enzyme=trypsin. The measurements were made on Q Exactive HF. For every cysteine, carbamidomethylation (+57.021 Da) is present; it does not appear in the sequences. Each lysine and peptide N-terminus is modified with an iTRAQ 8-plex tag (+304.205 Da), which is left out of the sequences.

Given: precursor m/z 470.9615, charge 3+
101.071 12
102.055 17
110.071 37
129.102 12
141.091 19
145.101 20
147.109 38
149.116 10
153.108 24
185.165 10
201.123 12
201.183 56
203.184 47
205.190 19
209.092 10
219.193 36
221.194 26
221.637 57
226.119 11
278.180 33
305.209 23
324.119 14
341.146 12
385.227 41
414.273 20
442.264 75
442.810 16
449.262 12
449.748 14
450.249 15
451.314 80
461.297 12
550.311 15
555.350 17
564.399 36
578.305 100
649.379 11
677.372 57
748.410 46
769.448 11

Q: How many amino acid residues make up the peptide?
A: A total of 8 residues.

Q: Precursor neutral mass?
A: Computed: 1409.863 Da. Method: (m/z − 1.00728) × 3.

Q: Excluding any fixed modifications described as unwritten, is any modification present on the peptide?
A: No.

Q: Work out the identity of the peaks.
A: immonium E at 102.06, intact tag at 305.21, b2 at 449.26, y1 at 451.31, a3 at 550.31, y2 at 564.40, b3 at 578.31, a4 at 649.38, b4 at 677.37, b5 at 748.41

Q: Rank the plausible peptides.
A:
1. SGEVAVLK	near certain, 99%